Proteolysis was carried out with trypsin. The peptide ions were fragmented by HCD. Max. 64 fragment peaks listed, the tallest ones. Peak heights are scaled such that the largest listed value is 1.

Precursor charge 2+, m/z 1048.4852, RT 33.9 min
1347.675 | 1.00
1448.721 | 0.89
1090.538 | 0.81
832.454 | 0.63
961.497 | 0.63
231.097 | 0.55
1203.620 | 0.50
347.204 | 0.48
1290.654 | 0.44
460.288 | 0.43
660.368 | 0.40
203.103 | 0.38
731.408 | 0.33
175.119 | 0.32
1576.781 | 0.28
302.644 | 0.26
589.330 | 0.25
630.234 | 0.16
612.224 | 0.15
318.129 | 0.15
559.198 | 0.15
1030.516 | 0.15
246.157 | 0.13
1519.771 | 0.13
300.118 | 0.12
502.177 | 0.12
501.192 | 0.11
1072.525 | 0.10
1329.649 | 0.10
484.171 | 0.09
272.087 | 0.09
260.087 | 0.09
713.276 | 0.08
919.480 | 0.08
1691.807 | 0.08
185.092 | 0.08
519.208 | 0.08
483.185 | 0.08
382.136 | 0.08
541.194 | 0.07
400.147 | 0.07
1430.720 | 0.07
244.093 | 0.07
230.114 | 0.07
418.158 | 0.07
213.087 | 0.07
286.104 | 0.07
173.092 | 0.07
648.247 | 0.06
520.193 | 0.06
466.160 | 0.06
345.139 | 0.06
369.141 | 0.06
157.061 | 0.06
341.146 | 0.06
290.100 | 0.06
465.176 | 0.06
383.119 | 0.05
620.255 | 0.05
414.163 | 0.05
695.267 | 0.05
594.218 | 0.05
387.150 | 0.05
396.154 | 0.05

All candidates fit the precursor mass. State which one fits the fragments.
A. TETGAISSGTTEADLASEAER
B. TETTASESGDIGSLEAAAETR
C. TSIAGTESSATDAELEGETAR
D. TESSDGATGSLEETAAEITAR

Which one? D, TESSDGATGSLEETAAEITAR.

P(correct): 99%
Fragment matches:
173.092: AT internal
175.119: y(1)
203.103: a(2)
213.087: b(2)-H2O
230.114: GAT internal
231.097: b(2)
244.093: DGA internal
246.157: y(2)
260.087: SDG internal
272.087: SSD-H2O internal
290.100: SSD internal
300.118: b(3)-H2O
318.129: b(3)
345.139: DGAT internal
347.204: y(3)
387.150: b(4)-H2O
460.288: y(4)
502.177: b(5)-H2O
520.193: b(5)
559.198: b(6)-H2O
589.330: y(5)
620.255: a(7)
630.234: b(7)-H2O
648.247: b(7)
660.368: y(6)
731.408: y(7)
832.454: y(8)
961.497: y(9)
1072.525: y(10)-H2O
1090.538: y(10)
1203.620: y(11)
1290.654: y(12)
1347.675: y(13)
1430.720: y(14)-H2O
1448.721: y(14)
1519.771: y(15)
1576.781: y(16)
1691.807: y(17)